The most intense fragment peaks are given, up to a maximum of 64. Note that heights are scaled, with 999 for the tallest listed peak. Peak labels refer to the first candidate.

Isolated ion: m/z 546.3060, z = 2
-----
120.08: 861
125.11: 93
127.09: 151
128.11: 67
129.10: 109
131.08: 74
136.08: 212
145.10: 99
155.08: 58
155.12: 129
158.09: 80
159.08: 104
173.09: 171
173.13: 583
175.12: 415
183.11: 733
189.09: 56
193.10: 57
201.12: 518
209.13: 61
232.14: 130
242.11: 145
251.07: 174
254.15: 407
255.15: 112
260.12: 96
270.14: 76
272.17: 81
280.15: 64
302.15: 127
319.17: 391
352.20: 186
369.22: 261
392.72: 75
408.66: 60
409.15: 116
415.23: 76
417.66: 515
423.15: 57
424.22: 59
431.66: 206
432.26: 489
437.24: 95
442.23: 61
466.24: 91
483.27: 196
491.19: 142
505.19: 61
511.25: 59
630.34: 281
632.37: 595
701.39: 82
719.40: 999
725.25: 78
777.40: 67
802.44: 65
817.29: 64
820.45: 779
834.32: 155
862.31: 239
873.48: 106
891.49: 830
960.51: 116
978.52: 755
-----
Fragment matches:
y(1): 175.12
y(2): 232.14
y(3): 319.17
y(4): 432.26
y(6): 632.37
y(7): 719.40
y(8): 820.45
y(9): 891.49
y(10): 978.52
b(2): 201.12
y(1)-NH3: 158.09
y(3)-NH3: 302.15
y(4)-NH3: 415.23
y(7)-H2O: 701.39
y(8)-H2O: 802.44
y(9)-H2O: 873.48
y(9)-H2O^2: 437.24
y(10)-H2O: 960.51
b(2)-H2O: 183.11
b(3)-H2O: 254.15
b(5)-H2O: 442.23
a(2): 173.13
int SA-CO: 131.08
int AT-CO: 145.10
int AT-H2O: 155.08
int SA: 159.08
int AT: 173.09
int TS: 189.09
int SAT-H2O: 242.11
int SAT: 260.12
Rank 1: LSATSSLLSGR - confident, 99%
Mods: none; Elemental formula: C45H82N14O17; Theoretical neutral mass: 1090.5982 Da; Precursor mass error: -0.7 ppm; Intensity explained: 64%; Backbone bonds with an ion: 9 of 10; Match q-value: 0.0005; From protein: UvrABC system protein B (uvrB, A0A918PSF4); Location: 122-132; Organism: Echinicola pacifica; Observed mass: 1090.597 Da; Residues the ladder does not order: S6-L7

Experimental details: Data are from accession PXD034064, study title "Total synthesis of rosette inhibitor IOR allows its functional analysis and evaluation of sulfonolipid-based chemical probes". The digestion used trypsin.